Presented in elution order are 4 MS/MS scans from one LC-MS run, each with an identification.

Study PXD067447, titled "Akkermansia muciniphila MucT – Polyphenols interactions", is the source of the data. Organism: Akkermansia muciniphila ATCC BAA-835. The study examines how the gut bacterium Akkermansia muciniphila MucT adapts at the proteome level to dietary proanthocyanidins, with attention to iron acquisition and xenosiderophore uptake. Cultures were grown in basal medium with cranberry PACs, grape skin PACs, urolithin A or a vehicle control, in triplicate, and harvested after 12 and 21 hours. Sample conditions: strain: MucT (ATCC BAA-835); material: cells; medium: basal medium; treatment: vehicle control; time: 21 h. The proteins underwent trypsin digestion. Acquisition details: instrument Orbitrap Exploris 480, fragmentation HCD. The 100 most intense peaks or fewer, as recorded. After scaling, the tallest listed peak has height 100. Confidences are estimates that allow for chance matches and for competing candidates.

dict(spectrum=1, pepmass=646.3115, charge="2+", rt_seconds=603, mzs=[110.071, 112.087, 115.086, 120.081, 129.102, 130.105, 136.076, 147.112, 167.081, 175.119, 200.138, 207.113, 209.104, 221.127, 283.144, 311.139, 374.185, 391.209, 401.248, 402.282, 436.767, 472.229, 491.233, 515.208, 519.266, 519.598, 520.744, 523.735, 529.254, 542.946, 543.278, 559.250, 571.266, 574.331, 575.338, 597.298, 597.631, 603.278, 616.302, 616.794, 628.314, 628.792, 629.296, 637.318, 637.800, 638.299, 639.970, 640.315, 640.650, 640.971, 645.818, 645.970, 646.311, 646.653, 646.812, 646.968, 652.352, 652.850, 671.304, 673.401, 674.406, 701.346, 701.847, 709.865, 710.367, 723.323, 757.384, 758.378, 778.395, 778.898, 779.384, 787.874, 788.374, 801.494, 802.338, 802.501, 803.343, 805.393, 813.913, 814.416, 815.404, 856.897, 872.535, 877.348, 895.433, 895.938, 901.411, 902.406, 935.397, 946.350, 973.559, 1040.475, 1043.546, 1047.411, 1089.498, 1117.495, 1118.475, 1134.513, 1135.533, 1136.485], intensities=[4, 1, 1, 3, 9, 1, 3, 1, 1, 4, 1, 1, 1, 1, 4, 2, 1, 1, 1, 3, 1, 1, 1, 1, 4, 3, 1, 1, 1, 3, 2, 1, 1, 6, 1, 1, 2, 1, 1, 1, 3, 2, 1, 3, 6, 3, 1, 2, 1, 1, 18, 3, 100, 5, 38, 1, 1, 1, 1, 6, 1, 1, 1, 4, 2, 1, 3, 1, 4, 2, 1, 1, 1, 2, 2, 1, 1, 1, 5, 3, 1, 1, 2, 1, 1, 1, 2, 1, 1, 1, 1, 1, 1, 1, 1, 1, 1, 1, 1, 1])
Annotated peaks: 646.311: p^2, 646.812: p^2+i, 637.800: p-17^2, 175.119: y(1), 110.071: imm. H, 136.076: imm. Y, 638.299: p-17^2+i, 637.318: p-18^2, 901.411: y(8), 802.338: y(7), 671.304: y(6), 523.735: b(9)^2, 391.209: b(3), 207.113: a(2), 374.185: b(3)-17, 815.404: b(7), 1040.475: y(9)-17, 1117.495: b(10), 112.087: imm. R-17, 1089.498: a(10), 520.744: y(9)-17^2, 472.229: b(8)^2, 902.406: y(8)+i, 559.250: b(10)^2, 529.254: y(9)^2, 803.343: y(7)+i
Sequences that fit: {"AYRVMGHQCAR": "99%"}
PTMs: none | Source protein: oxoglutarate dehydrogenase (succinyl-transferring) (Amuc_1693, B2UM67) | Protein positions: 81-91 | Protein's organism: Akkermansia muciniphila
Further peaks fit a co-eluting peptide: FYAHDENSTAKVGDKVR [z=3] - 311.139: b(2), 402.282: y(3), 574.331: y(5), 673.401: y(6), 801.494: y(7), 877.348: b(7)

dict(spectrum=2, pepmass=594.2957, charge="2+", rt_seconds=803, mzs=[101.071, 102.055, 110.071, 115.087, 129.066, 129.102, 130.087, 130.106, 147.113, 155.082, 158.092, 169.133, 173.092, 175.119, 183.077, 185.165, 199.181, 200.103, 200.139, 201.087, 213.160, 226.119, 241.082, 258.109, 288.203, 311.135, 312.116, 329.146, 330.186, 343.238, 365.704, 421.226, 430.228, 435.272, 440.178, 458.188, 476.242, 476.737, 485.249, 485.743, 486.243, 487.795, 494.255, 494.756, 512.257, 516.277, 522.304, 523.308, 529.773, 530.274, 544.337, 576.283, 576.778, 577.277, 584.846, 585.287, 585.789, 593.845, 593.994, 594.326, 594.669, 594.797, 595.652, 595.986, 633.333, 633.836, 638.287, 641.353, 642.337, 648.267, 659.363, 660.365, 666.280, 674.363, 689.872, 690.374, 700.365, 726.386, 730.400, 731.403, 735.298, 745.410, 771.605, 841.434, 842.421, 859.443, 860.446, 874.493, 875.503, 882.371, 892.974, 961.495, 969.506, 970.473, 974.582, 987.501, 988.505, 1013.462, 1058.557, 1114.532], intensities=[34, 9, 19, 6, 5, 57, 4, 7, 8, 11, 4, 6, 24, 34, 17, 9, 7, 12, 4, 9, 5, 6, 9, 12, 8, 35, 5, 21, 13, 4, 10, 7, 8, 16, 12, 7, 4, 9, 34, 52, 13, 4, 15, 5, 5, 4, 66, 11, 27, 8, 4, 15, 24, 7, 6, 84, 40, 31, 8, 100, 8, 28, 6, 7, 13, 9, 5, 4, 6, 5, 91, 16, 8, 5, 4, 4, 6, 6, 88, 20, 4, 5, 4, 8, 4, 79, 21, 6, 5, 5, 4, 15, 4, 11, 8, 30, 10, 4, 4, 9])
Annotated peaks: 659.363: y(5), 730.400: y(6), 585.287: p-18^2, 859.443: y(7), 522.304: y(4), 485.743: y(8)-17^2, 585.789: p-18^2+i, 311.135: b(3)-18, 175.119: y(1), 485.249: y(8)-18^2, 101.071: imm. Q, 987.501: y(8), 529.773: y(9)^2, 173.092: a(2), 329.146: b(3), 860.446: y(7)+i, 731.403: y(6)+i, 110.071: imm. H, 183.077: b(2)-18, 435.272: y(3), 660.365: y(5)+i, 494.255: y(8)^2, 330.186: y(5)^2, 486.243: y(8)-17^2+i, 258.109: internal QE, 200.103: internal AQ, 440.178: b(4)-18, 523.308: y(4)+i, 970.473: y(8)-17, 988.505: y(8)+i, 365.704: y(6)^2, 201.087: b(2), 102.055: a(1), 841.434: y(7)-18, 288.203: y(2), 530.274: y(9)^2+i, 430.228: y(7)^2, 666.280: b(6), 458.188: b(4), 642.337: y(5)-17, 882.371: b(8)-18, 494.756: y(8)^2+i, 312.116: b(3)-17, 638.287: a(6), 641.353: y(5)-18, 158.092: y(1)-17, 1013.462: b(9), 842.421: y(7)-17
Sequences that fit: {"EAQEAHSFIR": "99%"}
PTMs: none | Source protein: Triosephosphate isomerase (tpiA, B2UP29) | Protein positions: 185-194 | Protein's organism: Akkermansia muciniphila

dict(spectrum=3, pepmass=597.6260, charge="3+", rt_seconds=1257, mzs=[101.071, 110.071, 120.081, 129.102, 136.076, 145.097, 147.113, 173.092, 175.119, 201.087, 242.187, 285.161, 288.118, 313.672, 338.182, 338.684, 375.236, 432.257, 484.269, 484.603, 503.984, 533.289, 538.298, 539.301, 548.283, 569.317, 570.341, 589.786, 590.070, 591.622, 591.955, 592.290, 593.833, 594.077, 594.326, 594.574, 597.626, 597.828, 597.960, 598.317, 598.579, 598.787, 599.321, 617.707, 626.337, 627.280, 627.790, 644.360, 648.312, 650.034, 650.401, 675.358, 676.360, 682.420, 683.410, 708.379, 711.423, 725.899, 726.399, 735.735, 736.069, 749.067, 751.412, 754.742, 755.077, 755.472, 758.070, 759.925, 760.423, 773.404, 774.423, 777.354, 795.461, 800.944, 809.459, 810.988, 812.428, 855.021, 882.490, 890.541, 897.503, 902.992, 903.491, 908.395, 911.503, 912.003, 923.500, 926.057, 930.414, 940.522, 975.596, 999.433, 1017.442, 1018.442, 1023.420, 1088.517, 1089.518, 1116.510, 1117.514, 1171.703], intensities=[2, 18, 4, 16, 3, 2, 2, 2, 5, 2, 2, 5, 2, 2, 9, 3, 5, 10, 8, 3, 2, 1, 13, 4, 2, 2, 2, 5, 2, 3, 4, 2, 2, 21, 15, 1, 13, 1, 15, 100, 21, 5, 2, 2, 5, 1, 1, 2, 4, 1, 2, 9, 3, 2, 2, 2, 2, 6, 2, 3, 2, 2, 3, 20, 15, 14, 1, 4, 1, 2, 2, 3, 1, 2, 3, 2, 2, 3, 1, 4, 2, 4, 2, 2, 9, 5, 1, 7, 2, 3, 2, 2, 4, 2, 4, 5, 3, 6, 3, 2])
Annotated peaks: 110.071: imm. H, 597.960: p^3+i, 538.298: y(4), 597.626: p^3, 675.358: y(5), 338.182: y(5)^2, 1116.510: b(10), 589.786: y(11)-17^2, 175.119: y(1), 1088.517: a(10), 375.236: y(3), 120.081: imm. F, 1017.442: b(9), 539.301: y(4)+i, 591.955: p-18^3+i, 1117.514: b(10)+i, 136.076: imm. Y, 591.622: p-18^3, 338.684: y(5)^2+i, 676.360: y(5)+i, 1089.518: a(10)+i, 1018.442: b(9)+i, 592.290: p-18^3+2i, 999.433: b(9)-18, 930.414: b(8), 774.423: y(6)
Sequences that fit: {"EYFRGGGYSVHYVTR": "99%"}
PTMs: none | Source protein: L-fucose isomerase (fucI, B2UN39) | Protein positions: 438-452 | Protein's organism: Akkermansia muciniphila
Further peaks fit a co-eluting peptide: TADMEDVMQR [z=2] - 173.092: b(2), 288.118: b(3), 533.289: y(4), 648.312: y(5), 777.354: y(6), 908.395: y(7), 1023.420: y(8)

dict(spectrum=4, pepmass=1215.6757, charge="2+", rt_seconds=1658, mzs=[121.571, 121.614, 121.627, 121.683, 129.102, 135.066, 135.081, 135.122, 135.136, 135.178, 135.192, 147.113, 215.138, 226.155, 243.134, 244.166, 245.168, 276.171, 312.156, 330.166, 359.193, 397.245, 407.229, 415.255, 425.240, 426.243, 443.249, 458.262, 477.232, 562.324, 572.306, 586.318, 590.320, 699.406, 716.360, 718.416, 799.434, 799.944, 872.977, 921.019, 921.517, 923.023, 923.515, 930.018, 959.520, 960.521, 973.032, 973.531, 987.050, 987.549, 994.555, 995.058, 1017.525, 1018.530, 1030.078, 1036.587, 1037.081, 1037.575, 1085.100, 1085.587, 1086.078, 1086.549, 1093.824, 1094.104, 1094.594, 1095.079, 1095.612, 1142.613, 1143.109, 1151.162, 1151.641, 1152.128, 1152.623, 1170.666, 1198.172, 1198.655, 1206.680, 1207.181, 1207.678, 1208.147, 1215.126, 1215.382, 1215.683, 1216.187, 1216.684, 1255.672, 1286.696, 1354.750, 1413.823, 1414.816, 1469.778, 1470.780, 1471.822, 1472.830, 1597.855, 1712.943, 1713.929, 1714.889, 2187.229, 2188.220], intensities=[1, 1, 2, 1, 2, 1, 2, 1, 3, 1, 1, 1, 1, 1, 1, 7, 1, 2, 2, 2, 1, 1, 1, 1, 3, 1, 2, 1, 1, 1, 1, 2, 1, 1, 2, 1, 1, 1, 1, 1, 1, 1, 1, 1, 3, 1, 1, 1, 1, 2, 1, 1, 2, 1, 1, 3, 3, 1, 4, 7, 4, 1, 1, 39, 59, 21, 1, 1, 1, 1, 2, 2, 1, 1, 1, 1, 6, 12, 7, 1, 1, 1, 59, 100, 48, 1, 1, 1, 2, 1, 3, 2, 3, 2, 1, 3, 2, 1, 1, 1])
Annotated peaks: 1094.104: b(19)^2, 1207.181: p-18^2+i, 244.166: y(2), 1207.678: p-18^2+2i, 1085.587: b(19)-17^2, 1206.680: p-18^2, 1085.100: b(19)-18^2, 1037.081: b(18)^2+i, 425.240: b(4)-18, 1471.822: b(13), 959.520: y(8), 1036.587: b(18)^2, 1712.943: y(15), 129.102: y(1)-18, 276.171: internal FK, 1472.830: b(13)+i, 1017.525: b(9), 312.156: b(3)-18, 330.166: b(3), 586.318: y(5), 987.549: b(17)^2+i, 716.360: internal PYIQVD, 1413.823: y(12), 443.249: b(4), 960.521: y(8)+i, 987.050: b(17)^2, 590.320: b(5), 1037.575: b(18)^2+2i, 1018.530: b(9)+i, 1414.816: y(12)+i, 359.193: y(3), 572.306: b(5)-18, 923.023: b(16)^2, 458.262: y(4), 995.058: y(17)^2+i, 226.155: y(2)-18, 799.434: y(14)-18^2, 921.517: y(16)^2+i, 699.406: y(6), 921.019: y(16)^2, 994.555: y(17)^2, 562.324: a(5), 718.416: b(6), 1151.162: y(20)^2, 1597.855: y(14)-18, 415.255: a(4), 426.243: b(4)-18+i, 1142.613: b(20)^2, 147.113: y(1), 1286.696: b(11), 245.168: y(2)+i, 243.134: b(2), 1143.109: b(20)^2+i, 215.138: a(2)
Sequences that fit: {"EISIFKPSDRIGKPYIQVDPK": "99%"}
PTMs: none | Source protein: Succinate CoA transferase (Amuc_0206, B2UMA1) | Protein positions: 184-204 | Protein's organism: Akkermansia muciniphila